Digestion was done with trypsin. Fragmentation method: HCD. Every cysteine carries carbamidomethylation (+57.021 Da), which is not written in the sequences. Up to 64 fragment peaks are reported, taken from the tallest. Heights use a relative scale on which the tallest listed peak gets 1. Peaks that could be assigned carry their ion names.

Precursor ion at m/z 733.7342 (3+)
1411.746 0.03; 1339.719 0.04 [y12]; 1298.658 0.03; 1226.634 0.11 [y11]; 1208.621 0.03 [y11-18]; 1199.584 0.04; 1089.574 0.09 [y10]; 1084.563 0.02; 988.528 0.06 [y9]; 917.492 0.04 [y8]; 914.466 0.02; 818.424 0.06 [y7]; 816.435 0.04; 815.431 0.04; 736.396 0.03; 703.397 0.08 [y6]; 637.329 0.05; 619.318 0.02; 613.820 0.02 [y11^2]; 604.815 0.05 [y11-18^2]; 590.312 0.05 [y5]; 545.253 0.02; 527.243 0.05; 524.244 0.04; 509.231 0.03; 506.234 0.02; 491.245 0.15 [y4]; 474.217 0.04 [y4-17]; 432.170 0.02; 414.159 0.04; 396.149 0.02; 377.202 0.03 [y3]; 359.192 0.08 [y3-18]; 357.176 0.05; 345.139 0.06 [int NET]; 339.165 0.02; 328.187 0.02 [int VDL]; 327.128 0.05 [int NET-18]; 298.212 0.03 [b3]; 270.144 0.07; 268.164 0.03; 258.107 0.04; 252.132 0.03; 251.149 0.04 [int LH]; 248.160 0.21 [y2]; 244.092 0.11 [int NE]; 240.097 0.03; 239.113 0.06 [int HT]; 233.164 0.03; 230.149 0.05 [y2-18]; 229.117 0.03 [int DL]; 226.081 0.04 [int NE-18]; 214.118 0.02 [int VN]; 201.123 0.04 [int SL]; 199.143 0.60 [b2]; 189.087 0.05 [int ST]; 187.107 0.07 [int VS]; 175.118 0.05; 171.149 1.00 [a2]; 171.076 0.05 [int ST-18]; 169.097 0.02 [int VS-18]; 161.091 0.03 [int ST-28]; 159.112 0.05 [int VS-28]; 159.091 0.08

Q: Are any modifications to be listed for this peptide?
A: No, there is none to report.

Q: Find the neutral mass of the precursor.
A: It is 2198.181 Da, since (m/z − 1.00728) × 3 gives that value.

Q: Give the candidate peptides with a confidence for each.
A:
* VVVSTSSSLLHTAVDLVNETK	confident, 99%

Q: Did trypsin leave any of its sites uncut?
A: There are none.

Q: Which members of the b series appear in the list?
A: b2 and b3.

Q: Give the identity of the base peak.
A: m/z 171.149 represents a2, namely the first 2 residues (VV), charge 1+, minus CO.